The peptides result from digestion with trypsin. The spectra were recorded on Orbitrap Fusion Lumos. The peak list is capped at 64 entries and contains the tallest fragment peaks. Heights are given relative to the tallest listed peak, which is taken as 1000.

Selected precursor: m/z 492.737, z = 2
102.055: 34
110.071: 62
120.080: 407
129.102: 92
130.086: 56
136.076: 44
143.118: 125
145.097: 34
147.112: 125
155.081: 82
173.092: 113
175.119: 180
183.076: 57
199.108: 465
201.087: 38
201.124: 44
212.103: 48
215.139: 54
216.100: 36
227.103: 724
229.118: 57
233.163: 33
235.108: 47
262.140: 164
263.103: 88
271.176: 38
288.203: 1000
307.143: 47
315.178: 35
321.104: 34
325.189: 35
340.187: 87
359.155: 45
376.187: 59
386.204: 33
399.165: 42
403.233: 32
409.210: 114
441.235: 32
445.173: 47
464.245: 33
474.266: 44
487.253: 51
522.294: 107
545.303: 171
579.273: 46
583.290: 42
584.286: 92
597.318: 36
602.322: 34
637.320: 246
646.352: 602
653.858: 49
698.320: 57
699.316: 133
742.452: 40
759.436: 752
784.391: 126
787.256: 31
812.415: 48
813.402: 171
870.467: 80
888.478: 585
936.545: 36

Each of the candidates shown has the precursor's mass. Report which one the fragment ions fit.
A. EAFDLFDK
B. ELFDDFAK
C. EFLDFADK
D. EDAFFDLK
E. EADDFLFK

A, EAFDLFDK. Matched b and y ions: 7 for A, 1 for B, 2 for C, 2 for D and 3 for E.

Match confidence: secure
Peak identities:
147.112	y1
262.140	y2
409.210	y3
522.294	y4
637.320	y5
784.391	y6
201.087	b2
129.102	y1-H2O
130.086	y1-NH3
183.076	b2-H2O
445.173	b4-H2O
102.055	a1
173.092	a2
120.080	imm F